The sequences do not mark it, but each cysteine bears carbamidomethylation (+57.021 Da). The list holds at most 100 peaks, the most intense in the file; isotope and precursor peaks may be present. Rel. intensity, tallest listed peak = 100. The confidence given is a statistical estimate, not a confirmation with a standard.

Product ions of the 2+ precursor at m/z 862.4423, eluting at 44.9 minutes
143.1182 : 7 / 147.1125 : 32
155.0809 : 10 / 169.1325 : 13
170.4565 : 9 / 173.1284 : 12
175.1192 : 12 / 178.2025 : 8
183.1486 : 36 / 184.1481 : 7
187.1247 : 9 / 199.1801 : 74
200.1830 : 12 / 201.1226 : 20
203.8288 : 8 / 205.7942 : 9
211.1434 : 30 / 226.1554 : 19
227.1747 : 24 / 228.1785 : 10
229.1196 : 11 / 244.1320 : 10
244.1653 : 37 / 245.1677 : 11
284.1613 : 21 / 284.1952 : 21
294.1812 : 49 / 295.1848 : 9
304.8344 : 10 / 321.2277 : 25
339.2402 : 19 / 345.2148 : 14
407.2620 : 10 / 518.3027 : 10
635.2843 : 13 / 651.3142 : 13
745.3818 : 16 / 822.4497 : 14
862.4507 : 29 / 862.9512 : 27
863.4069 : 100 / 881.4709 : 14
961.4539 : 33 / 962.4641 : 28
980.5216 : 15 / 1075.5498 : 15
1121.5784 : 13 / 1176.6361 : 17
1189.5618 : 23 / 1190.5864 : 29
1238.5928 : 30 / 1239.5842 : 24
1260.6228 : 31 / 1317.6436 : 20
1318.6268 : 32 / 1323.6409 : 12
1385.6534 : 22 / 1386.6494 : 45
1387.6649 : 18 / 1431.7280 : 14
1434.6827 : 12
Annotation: 147.1125 is y1 +K | 294.1812 is y2 +F | 407.2620 is y3 +I | 1238.5928 is y11 | 1385.6534 is y12 +F | 226.1554 is b2 +KP | 339.2402 is b3 +I | 745.3818 is b7 | 961.4539 is b9 +SE | 1189.5618 is b11 +ID | 1317.6436 is b12 +Q | 518.3027 is y4-NH3 | 321.2277 is b3-H2O | 862.4507 is p²⁺ | 295.1848 is y2+i | 862.9512 is p²⁺+i | 962.4641 is b9+i
Peptide candidates:
1. KPIFSGDSEIDQIFK (prob. 90%)
Mods: none
Elemental formula: C79H122N18O25
Calculated mass: 1722.8829 Da
Precursor error: -7.4 ppm
Share of listed intensity explained: 31%
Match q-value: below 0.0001
Protein: Cyclin-dependent kinase 1 (CDC28, P00546)
Species: Saccharomyces cerevisiae

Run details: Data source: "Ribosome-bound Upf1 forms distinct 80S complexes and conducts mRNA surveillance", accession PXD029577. The sample under study is from Saccharomyces cerevisiae. Sample details: method: Orbitrap Fusion Lumos, C-terminal FLAG tag dataset. Proteolytic enzyme: trypsin.